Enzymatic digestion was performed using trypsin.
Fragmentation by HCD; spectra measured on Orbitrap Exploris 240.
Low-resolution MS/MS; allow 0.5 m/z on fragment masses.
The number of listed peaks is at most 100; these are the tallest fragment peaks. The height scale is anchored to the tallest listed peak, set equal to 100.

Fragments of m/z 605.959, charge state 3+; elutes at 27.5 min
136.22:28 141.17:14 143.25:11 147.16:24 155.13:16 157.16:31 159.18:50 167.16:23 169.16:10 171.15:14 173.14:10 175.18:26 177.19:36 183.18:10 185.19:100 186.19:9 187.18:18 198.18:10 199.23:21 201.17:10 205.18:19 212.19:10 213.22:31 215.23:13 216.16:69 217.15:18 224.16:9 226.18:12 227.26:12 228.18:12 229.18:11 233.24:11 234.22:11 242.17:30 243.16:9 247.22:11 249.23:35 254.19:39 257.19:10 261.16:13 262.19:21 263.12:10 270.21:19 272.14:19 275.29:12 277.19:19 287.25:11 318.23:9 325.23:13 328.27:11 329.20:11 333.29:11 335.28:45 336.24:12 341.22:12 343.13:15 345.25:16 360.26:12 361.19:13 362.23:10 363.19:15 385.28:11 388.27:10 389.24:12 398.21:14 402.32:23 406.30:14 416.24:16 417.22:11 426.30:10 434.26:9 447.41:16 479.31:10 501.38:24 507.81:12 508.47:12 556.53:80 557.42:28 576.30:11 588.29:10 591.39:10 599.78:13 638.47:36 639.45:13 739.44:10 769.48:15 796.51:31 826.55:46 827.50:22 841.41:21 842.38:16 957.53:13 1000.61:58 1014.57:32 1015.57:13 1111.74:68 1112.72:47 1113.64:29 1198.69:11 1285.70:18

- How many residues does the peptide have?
  18 amino acid residues.

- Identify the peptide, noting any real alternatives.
  1. TGGFAPSSPGMGMHVQVR: 99%

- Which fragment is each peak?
  b2-18 (141.17), y1-18 (157.16), b2 (159.18), y1 (175.18), b3-18 (198.18), b3 (216.16), y2-17 (257.19), a4 (335.28), b4-18 (345.25), b4 (363.19), y3-17 or y6^2 (385.28), y3 (402.32), a5 (406.30), b5-18 (416.24), b5 (434.26), y4 (501.38), y9^2 (507.81), y10^2 (556.53), y11^2 (599.78), y5 (638.47), y5 13C (639.45), y6 (769.48), y7 (826.55), y7 13C (827.50), b10-18 (841.41), y8 (957.53), y9 (1014.57), y9 13C (1015.57), y10 (1111.74), y10 13C (1112.72), y11 (1198.69), y12 (1285.70)